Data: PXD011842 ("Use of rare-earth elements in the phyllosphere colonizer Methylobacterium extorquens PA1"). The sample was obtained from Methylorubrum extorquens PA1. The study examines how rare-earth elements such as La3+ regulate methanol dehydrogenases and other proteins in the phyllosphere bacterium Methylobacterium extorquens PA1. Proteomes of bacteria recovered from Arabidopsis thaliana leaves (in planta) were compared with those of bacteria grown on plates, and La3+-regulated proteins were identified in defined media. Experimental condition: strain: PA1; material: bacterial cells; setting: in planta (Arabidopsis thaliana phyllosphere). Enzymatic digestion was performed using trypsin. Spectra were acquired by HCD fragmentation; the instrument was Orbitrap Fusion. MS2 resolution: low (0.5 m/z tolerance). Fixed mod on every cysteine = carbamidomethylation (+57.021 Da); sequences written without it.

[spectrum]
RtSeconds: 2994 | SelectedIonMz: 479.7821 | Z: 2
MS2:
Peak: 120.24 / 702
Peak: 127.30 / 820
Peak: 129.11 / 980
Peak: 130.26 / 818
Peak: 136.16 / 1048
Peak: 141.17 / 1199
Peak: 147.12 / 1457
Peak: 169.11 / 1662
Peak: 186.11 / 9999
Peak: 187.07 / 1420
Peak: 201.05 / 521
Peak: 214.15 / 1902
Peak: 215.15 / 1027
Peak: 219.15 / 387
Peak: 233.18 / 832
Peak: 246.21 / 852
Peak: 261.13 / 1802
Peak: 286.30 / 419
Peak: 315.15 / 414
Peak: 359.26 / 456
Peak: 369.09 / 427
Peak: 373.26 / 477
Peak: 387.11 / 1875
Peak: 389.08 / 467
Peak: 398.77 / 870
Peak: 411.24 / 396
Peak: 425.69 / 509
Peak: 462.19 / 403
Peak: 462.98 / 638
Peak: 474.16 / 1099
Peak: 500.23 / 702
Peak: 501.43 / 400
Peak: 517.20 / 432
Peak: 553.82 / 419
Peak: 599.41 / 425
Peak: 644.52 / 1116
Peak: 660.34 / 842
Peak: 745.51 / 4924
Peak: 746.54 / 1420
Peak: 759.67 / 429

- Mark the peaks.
  147.12 [y1 +K] | 246.21 [y2 +V] | 359.26 [y3 +L] | 644.52 [y6 +GLD] | 745.51 [y7 +T] | 373.26 [y7^2] | 214.15 [b2 +NV] | 315.15 [b3 +T] | 129.11 [y1-H2O] | 186.11 [a2] | 746.54 [y7+i]

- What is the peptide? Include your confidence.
  NVTGLDLVK
Conf.: 99%

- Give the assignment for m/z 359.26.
  m/z 359.26 is due to y3, that is, the last 3 residues (LVK), charge 1+.

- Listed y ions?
  y1, y2, y3, y6 and y7.

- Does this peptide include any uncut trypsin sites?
  None were missed.